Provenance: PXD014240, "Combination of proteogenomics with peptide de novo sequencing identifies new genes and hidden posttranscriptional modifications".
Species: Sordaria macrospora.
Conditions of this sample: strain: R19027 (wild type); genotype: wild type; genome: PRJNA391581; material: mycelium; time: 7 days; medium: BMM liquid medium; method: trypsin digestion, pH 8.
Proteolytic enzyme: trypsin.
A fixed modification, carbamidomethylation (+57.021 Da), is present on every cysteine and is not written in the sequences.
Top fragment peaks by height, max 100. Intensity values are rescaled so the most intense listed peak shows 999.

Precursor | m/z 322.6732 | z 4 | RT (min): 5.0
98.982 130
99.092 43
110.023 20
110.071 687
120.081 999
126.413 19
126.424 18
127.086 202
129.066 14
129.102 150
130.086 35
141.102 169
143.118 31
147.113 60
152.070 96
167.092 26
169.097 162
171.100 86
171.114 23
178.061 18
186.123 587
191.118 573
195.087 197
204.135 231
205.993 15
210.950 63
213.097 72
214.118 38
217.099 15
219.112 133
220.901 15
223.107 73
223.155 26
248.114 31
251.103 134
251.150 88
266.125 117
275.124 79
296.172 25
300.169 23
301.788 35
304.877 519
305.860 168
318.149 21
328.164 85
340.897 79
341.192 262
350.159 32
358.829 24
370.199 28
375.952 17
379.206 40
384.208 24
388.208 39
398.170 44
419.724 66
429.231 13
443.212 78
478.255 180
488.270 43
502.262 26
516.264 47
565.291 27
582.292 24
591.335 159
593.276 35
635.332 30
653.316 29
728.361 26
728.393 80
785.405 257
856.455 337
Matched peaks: 147.11 (y1) | 204.14 (y2) | 341.19 (y3) | 171.10 (y3^2) | 478.26 (y4) | 591.34 (y5) | 296.17 (y5^2) | 728.39 (y6) | 785.41 (y7) | 856.46 (y8) | 502.26 (y9^2) | 214.12 (b2) | 129.10 (y1-H2O) | 130.09 (y1-NH3) | 186.12 (a2) | 129.07 (internal AG) | 143.12 (internal VA-CO) | 167.09 (internal GH-CO) | 171.11 (internal VA) | 191.12 (internal AF-CO) | 195.09 (internal GH) | 219.11 (internal AF) | 223.16 (internal HL-CO) | 251.15 (internal HL) | 266.13 (internal AGH) | 275.12 (internal HH) | 379.21 (internal AGHL) | 388.21 (internal HLH) | 110.07 (Imm-H) | 120.08 (Imm-F)
Peptide: NVAFAGHLHHGK, 0.99
Molecular formula: C58H86N20O14
Precursor mass error: +0.4 ppm
Explained intensity: 67%
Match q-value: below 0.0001
Taxon: Sordaria macrospora
Order not fixed by the main ion series: N1-V2